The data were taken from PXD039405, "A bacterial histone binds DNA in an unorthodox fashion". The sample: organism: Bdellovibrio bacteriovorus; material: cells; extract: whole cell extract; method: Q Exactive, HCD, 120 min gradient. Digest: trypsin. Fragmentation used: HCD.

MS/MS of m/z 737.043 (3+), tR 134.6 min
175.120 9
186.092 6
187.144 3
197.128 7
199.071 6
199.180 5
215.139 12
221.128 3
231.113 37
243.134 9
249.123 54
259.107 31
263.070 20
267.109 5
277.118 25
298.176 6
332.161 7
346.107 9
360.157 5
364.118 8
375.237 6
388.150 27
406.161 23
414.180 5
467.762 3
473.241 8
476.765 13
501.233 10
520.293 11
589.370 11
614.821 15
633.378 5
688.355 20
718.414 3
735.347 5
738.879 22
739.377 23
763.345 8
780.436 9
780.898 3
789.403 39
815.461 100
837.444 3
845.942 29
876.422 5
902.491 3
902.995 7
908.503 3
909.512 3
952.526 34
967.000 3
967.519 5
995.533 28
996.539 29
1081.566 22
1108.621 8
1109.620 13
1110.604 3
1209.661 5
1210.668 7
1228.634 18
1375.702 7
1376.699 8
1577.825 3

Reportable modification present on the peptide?
The answer is no.

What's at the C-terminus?
R, that is, arginine.

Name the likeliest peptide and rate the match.
EFEILTTFFEHPETIVTR
Est. probability: 0.99

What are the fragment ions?
y(1) 175.120
y(3) 375.237
y(5) 589.370
y(6) 718.414
y(7) 815.461
y(8) 952.526
y(8)^2+ 476.765
y(9) 1081.566
y(10) 1228.634
y(10)^2+ 614.821
y(11) 1375.702
y(11)^2+ 688.355
y(12)^2+ 738.879
y(13) 1577.825
y(13)^2+ 789.403
y(14)^2+ 845.942
y(15)^2+ 902.491
y(16)^2+ 967.000
b(2) 277.118
b(3) 406.161
y(8)-H2O^2+ 467.762
y(13)-NH3^2+ 780.898
y(14)-NH3^2+ 837.444
b(2)-H2O 259.107
b(3)-H2O 388.150
b(4)-H2O 501.233
a(2) 249.123
int(LT-CO) 187.144
int(LT-H2O) 197.128
int(LT) 215.139
int(EI) 243.134
int(EH) 267.109
int(FEH) 414.180
y(12)^2+ M+1 739.377
y(11) M+1 1376.699
Probably co-isolated: M(ox)DTISQFLTMIR [z=2] - b(2) 263.070, b(3) 364.118, y(4) 520.293, y(5) 633.378, y(7) 908.503, y(8) 995.533, y(9) 1108.621, y(10) 1209.661